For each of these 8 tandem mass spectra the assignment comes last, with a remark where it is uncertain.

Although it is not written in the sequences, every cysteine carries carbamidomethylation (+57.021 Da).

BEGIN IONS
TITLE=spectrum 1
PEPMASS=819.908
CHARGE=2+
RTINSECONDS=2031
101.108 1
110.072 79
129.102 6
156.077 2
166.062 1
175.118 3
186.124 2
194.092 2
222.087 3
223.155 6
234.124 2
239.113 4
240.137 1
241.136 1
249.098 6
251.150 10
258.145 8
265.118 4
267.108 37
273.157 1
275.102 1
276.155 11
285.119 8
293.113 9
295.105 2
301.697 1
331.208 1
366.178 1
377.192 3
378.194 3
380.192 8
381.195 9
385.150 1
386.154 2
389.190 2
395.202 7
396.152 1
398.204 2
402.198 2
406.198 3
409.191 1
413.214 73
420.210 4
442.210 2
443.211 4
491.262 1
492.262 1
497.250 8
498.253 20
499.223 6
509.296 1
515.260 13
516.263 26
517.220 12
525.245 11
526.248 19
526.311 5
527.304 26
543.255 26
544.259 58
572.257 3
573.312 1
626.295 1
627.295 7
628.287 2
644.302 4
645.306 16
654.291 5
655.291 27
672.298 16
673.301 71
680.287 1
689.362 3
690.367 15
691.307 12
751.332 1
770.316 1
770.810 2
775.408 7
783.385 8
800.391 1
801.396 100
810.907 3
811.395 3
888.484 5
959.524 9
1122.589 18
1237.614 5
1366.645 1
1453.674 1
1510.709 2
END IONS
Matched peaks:
| m/z | ion |
|---|---|
| 175.12 | y1 +R |
| 331.21 | y3 +GV |
| 573.31 | y5 +NQ |
| 775.41 | y7 +TT |
| 888.48 | y8 +L |
| 959.52 | y9 +A |
| 1122.59 | y10 +Y |
| 1237.61 | y11 +N[+0.9840] |
| 1366.65 | y12 +E |
| 1453.67 | y13 +S |
| 1510.71 | y14 +G |
| 186.12 | b2 +KG |
| 273.16 | b3 +S |
| 402.20 | b4 +E |
| 517.22 | b5 +N[+0.9840] |
| 680.29 | b6 +Y |
| 751.33 | b7 +A |
| 499.22 | b5-H2O |
| 525.25 | b10-NH3^2+ |
| 101.11 | a1 |
| 810.91 | prec-H2O^2+ |
| 811.40 | prec-NH3^2+ |
Putative peptide: KGSEN[+0.9840]YALTTNQGVR
How sure: 0.90
Formula: C68H111N21O26
Order not shown by the fragments: N11-Q12, G13-V14

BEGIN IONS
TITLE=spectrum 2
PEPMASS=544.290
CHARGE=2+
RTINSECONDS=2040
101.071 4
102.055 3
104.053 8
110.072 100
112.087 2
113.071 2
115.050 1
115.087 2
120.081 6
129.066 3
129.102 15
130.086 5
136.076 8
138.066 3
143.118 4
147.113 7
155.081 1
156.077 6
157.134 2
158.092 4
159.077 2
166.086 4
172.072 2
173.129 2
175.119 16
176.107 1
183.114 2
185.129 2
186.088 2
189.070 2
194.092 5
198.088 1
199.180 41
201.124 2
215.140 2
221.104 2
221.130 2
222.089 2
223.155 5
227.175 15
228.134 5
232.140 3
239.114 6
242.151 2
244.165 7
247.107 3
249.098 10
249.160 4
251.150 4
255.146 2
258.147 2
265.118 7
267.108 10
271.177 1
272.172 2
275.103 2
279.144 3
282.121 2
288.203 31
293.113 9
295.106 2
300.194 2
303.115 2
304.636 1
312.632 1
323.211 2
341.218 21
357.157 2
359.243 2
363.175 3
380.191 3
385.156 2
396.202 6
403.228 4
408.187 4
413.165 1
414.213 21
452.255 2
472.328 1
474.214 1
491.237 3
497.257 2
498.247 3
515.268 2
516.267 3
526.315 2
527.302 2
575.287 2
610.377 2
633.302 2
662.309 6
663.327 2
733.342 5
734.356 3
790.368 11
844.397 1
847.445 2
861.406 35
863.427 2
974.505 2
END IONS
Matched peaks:
| m/z | ion |
|---|---|
| 175.12 | y1 +R |
| 288.20 | y2 +I |
| 403.23 | y3 +D |
| 662.31 | y6 +SGD |
| 733.34 | y7 +A |
| 790.37 | y8 +G |
| 861.41 | y9 +A |
| 227.18 | b2 +II |
| 158.09 | y1-NH3 |
| 271.18 | y2-NH3 |
| 199.18 | a2 |
| 242.15 | IAG internal |
| 112.09 | R-NH3 immonium |
Putative peptide: IIAGASGDDIR
How sure: 0.99
Formula: C45H78N14O17
Order not shown by the fragments: S6-D8

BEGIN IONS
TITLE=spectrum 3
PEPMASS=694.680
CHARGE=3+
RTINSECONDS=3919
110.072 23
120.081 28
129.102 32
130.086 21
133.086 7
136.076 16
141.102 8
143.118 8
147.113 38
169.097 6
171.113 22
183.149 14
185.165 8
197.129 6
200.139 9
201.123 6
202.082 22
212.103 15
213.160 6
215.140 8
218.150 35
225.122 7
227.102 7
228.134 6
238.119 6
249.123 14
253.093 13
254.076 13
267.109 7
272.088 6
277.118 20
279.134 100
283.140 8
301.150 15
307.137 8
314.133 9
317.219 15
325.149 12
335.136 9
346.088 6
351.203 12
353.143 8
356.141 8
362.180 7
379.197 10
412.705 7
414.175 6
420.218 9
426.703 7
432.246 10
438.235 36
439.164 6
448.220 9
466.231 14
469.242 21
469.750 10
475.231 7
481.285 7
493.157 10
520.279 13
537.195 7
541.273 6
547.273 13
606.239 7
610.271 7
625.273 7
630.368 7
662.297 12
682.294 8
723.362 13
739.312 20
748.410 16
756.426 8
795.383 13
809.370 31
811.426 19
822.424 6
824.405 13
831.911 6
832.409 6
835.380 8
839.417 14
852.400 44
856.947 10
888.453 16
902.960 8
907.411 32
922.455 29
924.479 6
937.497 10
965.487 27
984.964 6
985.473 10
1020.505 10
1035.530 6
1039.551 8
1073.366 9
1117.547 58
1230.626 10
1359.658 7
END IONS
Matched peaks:
| m/z | ion |
|---|---|
| 279.13 | y2 +PY |
| 439.16 | y3 +C |
| 907.41 | y7 |
| 1020.51 | y8 +I |
| 1117.55 | y9 +P |
| 1230.63 | y10 +I |
| 1359.66 | y11 +E |
| 984.96 | y17^2+ |
| 171.11 | b2 +LG |
| 228.13 | b3 +G |
| 723.36 | b7 |
| 362.18 | b7^2+ |
| 852.40 | b8 +E |
| 426.70 | b8^2+ |
| 965.49 | b9 +I |
| 822.42 | b15^2+ |
| 835.38 | b8-NH3 |
| 143.12 | a2 |
| 200.14 | a3 |
| 824.41 | a8 |
| 212.10 | GGP internal |
| 414.18 | FHE internal |
| 481.29 | PINR internal |
| 625.27 | PNFHE internal |
| 110.07 | H immonium |
| 120.08 | F immonium |
| 136.08 | Y immonium |
| 985.47 | y17^2+ isotope |
Putative peptide: LGGPNFHEIPINRPTCPY
How sure: 0.99
Formula: C94H140N26O26S
Order not shown by the fragments: P4-H7, N12-T15, P17-Y18

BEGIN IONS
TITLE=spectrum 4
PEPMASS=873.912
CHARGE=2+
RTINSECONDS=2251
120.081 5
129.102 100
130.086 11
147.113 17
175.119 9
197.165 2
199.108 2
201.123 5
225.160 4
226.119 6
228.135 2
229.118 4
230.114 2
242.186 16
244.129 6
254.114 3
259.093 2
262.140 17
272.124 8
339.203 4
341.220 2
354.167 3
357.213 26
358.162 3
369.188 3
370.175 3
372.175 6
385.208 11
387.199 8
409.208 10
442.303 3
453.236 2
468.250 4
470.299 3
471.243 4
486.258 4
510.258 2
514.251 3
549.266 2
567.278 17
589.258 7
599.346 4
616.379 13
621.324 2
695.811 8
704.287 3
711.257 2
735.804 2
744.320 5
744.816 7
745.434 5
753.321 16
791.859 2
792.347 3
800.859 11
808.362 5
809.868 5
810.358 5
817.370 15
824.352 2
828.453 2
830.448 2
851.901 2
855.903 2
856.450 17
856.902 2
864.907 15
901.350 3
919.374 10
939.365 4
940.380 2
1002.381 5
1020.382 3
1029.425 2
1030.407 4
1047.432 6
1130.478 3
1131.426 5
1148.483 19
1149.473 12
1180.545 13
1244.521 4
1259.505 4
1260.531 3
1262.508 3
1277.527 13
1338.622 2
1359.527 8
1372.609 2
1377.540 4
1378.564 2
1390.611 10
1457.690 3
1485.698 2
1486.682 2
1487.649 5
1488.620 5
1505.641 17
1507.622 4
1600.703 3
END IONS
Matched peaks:
| m/z | ion |
|---|---|
| 147.11 | y1 +K |
| 262.14 | y2 +D |
| 409.21 | y3 +F |
| 510.26 | y4 +T |
| 567.28 | y5 +G |
| 704.29 | y6 +D[+21.9819] |
| 919.37 | y8 +SQ |
| 1047.43 | y9 +Q |
| 1148.48 | y10 +T |
| 1277.53 | y11 +E |
| 1390.61 | y12 +L |
| 695.81 | y12^2+ |
| 1505.64 | y13 +D |
| 753.32 | y13^2+ |
| 817.37 | y14^2+ +K |
| 242.19 | b2 +LK |
| 357.21 | b3 +D |
| 470.30 | b4 +L |
| 599.35 | b5 +E |
| 828.45 | b7 +TQ |
| 1180.55 | b10 +SQD[+21.9819] |
| 1338.62 | b12 +GT |
| 1485.70 | b13 +F |
| 1600.70 | b14 +D |
| 800.86 | b14^2+ |
| 129.10 | y1-H2O |
| 130.09 | y1-NH3 |
| 244.13 | y2-H2O |
| 549.27 | y5-H2O |
| 1029.43 | y9-H2O |
| 1030.41 | y9-NH3 |
| 1130.48 | y10-H2O |
| 1259.51 | y11-H2O |
| 1372.61 | y12-H2O |
| 1488.62 | y13-NH3 |
| 744.32 | y13-H2O^2+ |
| 744.82 | y13-NH3^2+ |
| 808.36 | y14-H2O^2+ |
| 225.16 | b2-NH3 |
| 339.20 | b3-H2O |
| 791.86 | b14-H2O^2+ |
| 792.35 | b14-NH3^2+ |
| 442.30 | a4 |
| 1457.69 | a13 |
| 864.91 | prec-H2O^2+ |
| 201.12 | DL-CO internal |
| 229.12 | DL internal |
| 230.11 | TQ internal |
| 358.16 | DLE internal |
| 486.26 | KDLE internal |
| 120.08 | F immonium |
Putative peptide: LKDLETQSQDGTFDK with a sodium ion in place of a proton (+21.982 Da); the site is not settled
How sure: 0.90

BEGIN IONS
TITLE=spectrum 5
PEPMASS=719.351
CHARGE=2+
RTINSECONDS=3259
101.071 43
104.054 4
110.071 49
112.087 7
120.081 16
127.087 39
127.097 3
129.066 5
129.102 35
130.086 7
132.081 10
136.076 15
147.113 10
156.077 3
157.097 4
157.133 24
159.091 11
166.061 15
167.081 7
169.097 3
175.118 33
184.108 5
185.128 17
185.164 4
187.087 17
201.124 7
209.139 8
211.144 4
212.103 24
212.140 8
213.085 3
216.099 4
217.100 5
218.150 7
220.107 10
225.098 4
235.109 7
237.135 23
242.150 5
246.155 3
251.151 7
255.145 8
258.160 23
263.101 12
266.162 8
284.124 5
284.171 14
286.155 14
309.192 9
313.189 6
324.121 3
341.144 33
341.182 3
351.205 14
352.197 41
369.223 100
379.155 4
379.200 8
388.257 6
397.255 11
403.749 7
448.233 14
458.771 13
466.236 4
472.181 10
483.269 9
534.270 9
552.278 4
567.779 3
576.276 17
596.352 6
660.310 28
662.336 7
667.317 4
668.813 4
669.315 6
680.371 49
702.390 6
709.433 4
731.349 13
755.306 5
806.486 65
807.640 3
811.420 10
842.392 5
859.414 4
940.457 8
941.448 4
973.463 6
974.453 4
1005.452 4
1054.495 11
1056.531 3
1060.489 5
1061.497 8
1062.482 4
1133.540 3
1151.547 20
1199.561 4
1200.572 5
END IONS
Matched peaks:
| m/z | ion |
|---|---|
| 147.11 | y1 +K |
| 284.17 | y2 +H |
| 397.26 | y3 +L |
| 680.37 | y6 +PAD |
| 811.42 | y7 +M |
| 940.46 | y8 +E |
| 1054.50 | y9 +N |
| 1151.55 | y10 +P |
| 576.28 | y10^2+ |
| 669.32 | y11^2+ +W |
| 286.16 | b2 +VW |
| 129.10 | y1-H2O |
| 130.09 | y1-NH3 |
| 266.16 | y2-H2O |
| 1133.54 | y10-H2O |
| 660.31 | y11-H2O^2+ |
| 258.16 | a2 |
| 284.12 | PAD internal |
| 341.14 | PNE internal |
| 472.18 | PNEM internal |
| 534.27 | PADLH internal |
| 104.05 | M immonium |
| 110.07 | H immonium |
| 159.09 | W immonium |
Putative peptide: VWPNEMPADLHK via the M+1 peak
How sure: 0.99
Formula: C65H97N17O18S
Order not shown by the fragments: P7-D9

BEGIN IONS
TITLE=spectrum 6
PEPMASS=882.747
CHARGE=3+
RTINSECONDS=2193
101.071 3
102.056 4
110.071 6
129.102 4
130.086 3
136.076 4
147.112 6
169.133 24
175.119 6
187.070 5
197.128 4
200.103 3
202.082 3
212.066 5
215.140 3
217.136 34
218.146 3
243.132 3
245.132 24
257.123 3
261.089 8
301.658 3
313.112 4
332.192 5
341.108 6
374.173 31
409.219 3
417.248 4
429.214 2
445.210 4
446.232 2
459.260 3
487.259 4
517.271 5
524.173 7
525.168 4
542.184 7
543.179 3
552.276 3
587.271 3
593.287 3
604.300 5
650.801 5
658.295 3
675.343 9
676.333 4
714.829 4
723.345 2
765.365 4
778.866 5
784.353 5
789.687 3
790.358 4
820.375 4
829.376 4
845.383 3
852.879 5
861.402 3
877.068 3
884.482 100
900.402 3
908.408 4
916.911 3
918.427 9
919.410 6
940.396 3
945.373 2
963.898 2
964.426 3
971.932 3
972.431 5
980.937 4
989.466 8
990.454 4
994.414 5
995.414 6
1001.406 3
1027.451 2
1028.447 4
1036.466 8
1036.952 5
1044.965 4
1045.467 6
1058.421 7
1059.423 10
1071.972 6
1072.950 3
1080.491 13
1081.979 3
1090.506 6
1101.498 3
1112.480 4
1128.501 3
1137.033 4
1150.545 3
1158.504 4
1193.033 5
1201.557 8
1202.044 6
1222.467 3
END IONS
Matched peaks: no assignments
Putative peptide: no reliable match

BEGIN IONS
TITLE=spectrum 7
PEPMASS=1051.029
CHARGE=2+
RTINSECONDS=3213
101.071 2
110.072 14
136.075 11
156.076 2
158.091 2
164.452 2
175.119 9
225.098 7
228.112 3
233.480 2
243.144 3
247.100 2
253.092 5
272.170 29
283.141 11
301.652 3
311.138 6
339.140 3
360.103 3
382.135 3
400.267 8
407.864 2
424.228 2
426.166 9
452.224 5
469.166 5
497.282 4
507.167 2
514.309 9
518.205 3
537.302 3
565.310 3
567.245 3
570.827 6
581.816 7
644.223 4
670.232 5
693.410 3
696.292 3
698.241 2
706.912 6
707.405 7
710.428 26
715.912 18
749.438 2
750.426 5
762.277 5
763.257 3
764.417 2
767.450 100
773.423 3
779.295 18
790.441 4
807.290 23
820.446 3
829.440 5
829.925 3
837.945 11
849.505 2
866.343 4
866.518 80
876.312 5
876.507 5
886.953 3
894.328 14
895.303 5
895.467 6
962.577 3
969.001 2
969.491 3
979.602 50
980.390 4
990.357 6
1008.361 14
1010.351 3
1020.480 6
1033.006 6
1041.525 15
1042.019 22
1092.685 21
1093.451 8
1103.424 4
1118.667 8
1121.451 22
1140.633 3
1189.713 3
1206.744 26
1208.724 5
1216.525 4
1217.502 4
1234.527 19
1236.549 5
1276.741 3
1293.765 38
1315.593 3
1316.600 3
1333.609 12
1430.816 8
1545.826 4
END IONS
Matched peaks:
| m/z | ion |
|---|---|
| 175.12 | y1 +R |
| 272.17 | y2 +P |
| 400.27 | y3 +K |
| 514.31 | y4 +N |
| 710.43 | y6 +PV |
| 767.45 | y7 +G |
| 866.52 | y8 +V |
| 979.60 | y9 +I |
| 1092.69 | y10 +L |
| 1206.74 | y11 +N |
| 1293.77 | y12 +S |
| 1430.82 | y13 +H |
| 715.91 | y13^2+ |
| 1545.83 | y14 +D |
| 773.42 | y14^2+ |
| 837.95 | y15^2+ +E |
| 895.47 | y16^2+ +D |
| 969.00 | y17^2+ +F |
| 311.14 | b2 +YF |
| 426.17 | b3 +D |
| 670.23 | b5 +ED |
| 807.29 | b6 +H |
| 894.33 | b7 +S |
| 1008.36 | b8 +N |
| 1121.45 | b9 +L |
| 1234.53 | b10 +I |
| 1333.61 | b11 +V |
| 158.09 | y1-NH3 |
| 497.28 | y4-NH3 |
| 693.41 | y6-NH3 |
| 750.43 | y7-NH3 |
| 849.51 | y8-NH3 |
| 962.58 | y9-NH3 |
| 1189.71 | y11-NH3 |
| 1276.74 | y12-NH3 |
| 706.91 | y13-H2O^2+ |
| 707.41 | y13-NH3^2+ |
| 764.42 | y14-H2O^2+ |
| 829.44 | y15-NH3^2+ |
| 886.95 | y16-NH3^2+ |
| 876.31 | b7-H2O |
| 990.36 | b8-H2O |
| 1103.42 | b9-H2O |
| 1216.53 | b10-H2O |
| 1217.50 | b10-NH3 |
| 1315.59 | b11-H2O |
| 283.14 | a2 |
| 779.30 | a6 |
| 1093.45 | a9 |
| 1041.53 | prec-H2O^2+ |
| 1042.02 | prec-NH3^2+ |
| 225.10 | HS internal |
| 243.14 | NK internal |
| 253.09 | DH internal |
| 339.14 | HSN internal |
| 360.10 | DED internal |
| 382.14 | EDH internal |
| 452.22 | HSNL internal |
| 469.17 | EDHS internal |
| 507.17 | FDED internal |
| 110.07 | H immonium |
| 136.08 | Y immonium |
| 1316.60 | b11-H2O isotope |
Putative peptide: YFDEDHSNLIVGPVNKPR via the M+1 peak
How sure: 0.99
Formula: C94H142N26O29
Order not shown by the fragments: P13-V14

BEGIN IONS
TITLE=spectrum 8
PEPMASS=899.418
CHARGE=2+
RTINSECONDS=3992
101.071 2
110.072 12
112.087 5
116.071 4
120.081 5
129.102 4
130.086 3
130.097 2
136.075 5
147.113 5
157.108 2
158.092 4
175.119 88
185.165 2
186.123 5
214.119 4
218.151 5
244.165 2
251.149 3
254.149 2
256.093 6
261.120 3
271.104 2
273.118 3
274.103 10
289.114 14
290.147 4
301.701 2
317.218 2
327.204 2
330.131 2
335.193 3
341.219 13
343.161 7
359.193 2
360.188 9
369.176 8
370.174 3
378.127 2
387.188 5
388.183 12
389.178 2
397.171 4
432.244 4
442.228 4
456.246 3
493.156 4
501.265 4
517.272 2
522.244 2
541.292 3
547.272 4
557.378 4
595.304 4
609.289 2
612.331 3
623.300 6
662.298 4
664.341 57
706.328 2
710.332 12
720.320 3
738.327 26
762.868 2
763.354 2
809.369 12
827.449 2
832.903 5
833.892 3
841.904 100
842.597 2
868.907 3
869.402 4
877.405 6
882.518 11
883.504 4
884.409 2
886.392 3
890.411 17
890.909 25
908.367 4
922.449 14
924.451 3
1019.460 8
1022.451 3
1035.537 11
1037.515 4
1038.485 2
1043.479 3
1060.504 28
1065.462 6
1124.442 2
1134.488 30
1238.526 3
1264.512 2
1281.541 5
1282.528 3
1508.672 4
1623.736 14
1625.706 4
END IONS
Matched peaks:
| m/z | ion |
|---|---|
| 175.12 | y1 +R |
| 290.15 | y2 +D |
| 517.27 | y4 +QV |
| 664.34 | y5 +F |
| 1060.50 | y9 |
| 706.33 | y12^2+ +ISE[+21.9819] |
| 762.87 | y13^2+ +L |
| 841.90 | y15^2+ +GT |
| 274.10 | b3 +DGT |
| 387.19 | b4 +L |
| 738.33 | b7 +ISE[+21.9819] |
| 1019.46 | b10 +PPS |
| 1134.49 | b11 +D |
| 1508.67 | b14 +FQV |
| 157.11 | y1-H2O |
| 158.09 | y1-NH3 |
| 273.12 | y2-NH3 |
| 1043.48 | y9-NH3 |
| 522.24 | y9-NH3^2+ |
| 832.90 | y15-H2O^2+ |
| 256.09 | b3-H2O |
| 369.18 | b4-H2O |
| 720.32 | b7-H2O |
| 359.19 | a4 |
| 710.33 | a7 |
| 890.41 | prec-H2O^2+ |
| 890.91 | prec-NH3^2+ |
| 343.16 | QVD internal |
| 397.17 | PPSD internal |
| 101.07 | Q immonium |
| 112.09 | R-NH3 immonium |
| 120.08 | F immonium |
Putative peptide: DGTLISEPPSDFQVDR plus a sodium ion in place of a proton (+21.982 Da), site not determined
How sure: 0.90

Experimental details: Enzymatic digestion was performed using trypsin. Fragmentation by HCD; spectra measured on Q Exactive HF.